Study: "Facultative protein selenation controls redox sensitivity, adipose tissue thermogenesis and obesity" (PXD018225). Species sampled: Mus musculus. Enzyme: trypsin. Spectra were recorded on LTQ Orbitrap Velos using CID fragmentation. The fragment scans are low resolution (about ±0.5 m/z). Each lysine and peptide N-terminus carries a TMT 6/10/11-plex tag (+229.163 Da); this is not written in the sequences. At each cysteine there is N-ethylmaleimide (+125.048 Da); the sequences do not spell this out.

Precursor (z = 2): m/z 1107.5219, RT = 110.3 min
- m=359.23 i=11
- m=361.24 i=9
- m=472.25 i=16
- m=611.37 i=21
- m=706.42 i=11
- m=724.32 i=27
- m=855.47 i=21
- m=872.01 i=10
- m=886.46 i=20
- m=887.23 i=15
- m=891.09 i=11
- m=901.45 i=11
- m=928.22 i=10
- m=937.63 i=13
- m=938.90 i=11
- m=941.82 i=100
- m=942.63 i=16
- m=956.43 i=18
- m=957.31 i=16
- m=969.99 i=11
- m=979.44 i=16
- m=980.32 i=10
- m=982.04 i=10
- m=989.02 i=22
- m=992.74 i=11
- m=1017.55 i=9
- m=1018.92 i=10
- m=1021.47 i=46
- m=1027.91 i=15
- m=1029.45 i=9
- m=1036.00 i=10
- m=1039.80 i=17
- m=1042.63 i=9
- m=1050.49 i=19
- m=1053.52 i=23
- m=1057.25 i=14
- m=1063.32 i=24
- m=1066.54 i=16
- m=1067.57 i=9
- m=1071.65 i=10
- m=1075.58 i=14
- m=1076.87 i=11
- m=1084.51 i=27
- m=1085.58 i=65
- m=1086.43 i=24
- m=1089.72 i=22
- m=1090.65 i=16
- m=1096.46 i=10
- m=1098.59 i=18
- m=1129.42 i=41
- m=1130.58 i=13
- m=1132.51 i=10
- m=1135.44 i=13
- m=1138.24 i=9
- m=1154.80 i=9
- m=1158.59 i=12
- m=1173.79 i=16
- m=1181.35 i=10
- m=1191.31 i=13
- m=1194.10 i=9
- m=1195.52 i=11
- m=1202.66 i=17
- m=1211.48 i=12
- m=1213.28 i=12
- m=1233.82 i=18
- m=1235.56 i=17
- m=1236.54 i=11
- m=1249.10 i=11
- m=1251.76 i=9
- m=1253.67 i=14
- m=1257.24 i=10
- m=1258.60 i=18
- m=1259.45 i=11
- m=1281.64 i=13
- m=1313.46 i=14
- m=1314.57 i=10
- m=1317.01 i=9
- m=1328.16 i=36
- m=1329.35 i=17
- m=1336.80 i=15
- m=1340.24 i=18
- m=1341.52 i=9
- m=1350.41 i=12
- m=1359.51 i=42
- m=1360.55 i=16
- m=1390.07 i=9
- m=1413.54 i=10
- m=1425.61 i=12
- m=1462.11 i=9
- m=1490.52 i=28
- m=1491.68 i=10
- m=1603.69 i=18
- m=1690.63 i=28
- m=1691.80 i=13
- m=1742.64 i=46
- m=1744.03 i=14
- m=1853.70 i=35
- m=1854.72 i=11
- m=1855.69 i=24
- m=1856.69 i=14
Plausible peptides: {"MYSLMTECWNEIPSR": 0.99}
Modified residues: only the fixed ones
Formula: C94[13C]4H149N22[15N]O29S3
Matched intensity: 38%
Cleavages seen: 10 of 14
From protein: Inactive tyrosine-protein kinase transmembrane receptor ROR1 (Ror1, Q9Z139)
Residues: 721-735
Neutral mass: 2213.029 Da
Assignments: 1085.58 -> b7, 1742.64 -> b11, 1359.51 -> y10, 1129.42 -> y8, 1853.70 -> y14, 1490.52 -> y11, 1690.63 -> y13, 724.32 -> b4, 1855.69 -> b12, 1086.43 -> b7 M+1, 611.37 -> b3, 855.47 -> b5, 956.43 -> b6, 1258.60 -> y9, 1098.59 -> parent-H2O^2, 1603.69 -> y12, 1360.55 -> y10 M+1, 472.25 -> y4, 1856.69 -> b12 M+1, 1313.46 -> b8, 1691.80 -> y13 M+1, 1130.58 -> y8 M+1, 359.23 -> y3, 1854.72 -> y14 M+1, 901.45 -> y7, 1259.45 -> y9 M+1, 1491.68 -> y11 M+1, 1314.57 -> b8 M+1, 361.24 -> b1, 1341.52 -> y10-H2O